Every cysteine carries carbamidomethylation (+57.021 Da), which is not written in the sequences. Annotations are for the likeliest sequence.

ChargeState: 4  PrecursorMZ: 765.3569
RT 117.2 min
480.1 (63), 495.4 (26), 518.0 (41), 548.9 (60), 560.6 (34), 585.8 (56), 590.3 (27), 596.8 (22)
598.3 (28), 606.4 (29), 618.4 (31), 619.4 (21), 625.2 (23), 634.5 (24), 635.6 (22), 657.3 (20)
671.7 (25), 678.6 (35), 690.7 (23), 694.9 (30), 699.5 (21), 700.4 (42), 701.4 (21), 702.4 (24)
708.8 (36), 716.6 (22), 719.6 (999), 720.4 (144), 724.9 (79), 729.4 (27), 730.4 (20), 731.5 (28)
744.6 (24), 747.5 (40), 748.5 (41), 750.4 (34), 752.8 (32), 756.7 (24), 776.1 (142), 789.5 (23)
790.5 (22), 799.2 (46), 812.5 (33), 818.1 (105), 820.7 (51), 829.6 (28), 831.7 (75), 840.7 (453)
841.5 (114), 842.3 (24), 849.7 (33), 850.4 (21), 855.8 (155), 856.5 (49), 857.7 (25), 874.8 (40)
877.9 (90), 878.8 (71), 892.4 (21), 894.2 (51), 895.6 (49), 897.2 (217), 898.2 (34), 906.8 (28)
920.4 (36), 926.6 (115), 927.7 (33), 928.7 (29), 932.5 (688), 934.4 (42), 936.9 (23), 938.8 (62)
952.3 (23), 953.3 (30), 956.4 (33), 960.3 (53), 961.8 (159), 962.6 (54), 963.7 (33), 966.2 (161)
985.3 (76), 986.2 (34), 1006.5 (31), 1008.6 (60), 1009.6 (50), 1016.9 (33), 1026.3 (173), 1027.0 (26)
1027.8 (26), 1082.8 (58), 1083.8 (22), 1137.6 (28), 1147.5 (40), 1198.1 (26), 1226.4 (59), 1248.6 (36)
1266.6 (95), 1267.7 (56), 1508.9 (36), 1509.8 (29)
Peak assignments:
- y6, 731.5
- y12++, 719.6
- y13++, 776.1
- y14++, 840.7
- y15++, 897.2
- y16++, 961.8
- y17++, 1026.3
- y21+++, 818.1
- y22+++, 855.8
- y24+++, 932.5
- y25+++, 966.2
- b10, 1137.6
- b11, 1266.6
- b11 M+1, 1267.7
Possible identities:
- YTN[+0.9840]DLGTEIEEIEIPEDHLDRAEEAR - 65%
Precursor neutral mass: 3057.398 Da

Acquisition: Species sampled: Staphylococcus aureus subsp. aureus str. Newman. The protein sample was treated with trypsin for digestion. Note that fragmentation was by CID. The fragment scans are low resolution (about ±0.5 m/z).